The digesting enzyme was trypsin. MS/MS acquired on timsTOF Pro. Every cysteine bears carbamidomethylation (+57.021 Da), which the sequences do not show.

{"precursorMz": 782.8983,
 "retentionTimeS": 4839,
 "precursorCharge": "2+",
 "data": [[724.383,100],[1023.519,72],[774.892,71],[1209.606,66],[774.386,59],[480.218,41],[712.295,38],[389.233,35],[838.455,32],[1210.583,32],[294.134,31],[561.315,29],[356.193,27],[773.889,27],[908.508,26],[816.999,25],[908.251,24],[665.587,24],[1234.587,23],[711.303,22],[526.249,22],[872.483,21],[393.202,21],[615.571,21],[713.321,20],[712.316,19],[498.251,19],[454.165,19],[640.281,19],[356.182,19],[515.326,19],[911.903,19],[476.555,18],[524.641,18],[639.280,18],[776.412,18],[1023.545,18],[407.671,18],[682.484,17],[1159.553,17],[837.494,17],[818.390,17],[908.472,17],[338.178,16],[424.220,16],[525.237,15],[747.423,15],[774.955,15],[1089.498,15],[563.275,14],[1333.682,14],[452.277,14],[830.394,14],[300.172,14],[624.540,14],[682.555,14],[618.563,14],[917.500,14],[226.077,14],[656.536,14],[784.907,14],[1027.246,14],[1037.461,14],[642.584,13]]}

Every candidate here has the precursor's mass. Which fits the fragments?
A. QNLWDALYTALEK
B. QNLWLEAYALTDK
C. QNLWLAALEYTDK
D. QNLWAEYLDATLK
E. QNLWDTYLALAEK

(A)
Matches among the b and y ions: 7 for A, 3 for B, 4 for C, 3 for D and 4 for E.

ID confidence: near certain, 99%
Ion assignments: y6+ 724.383, prec-NH3++ iso1 774.892, y10+ 1209.606, prec-NH3++ 774.386, y3+ 389.233, y5+ 561.315, b3+ 356.193, prec-H2O++ 773.889, y8+ 908.508, b6-NH3+ 711.303, b5-NH3+ 640.281, b5-H2O+ 639.280, y9+ 1023.545, b10-NH3+ 1159.553, b3-H2O+ 338.178, b4-NH3+ 525.237, b2-NH3+ 226.077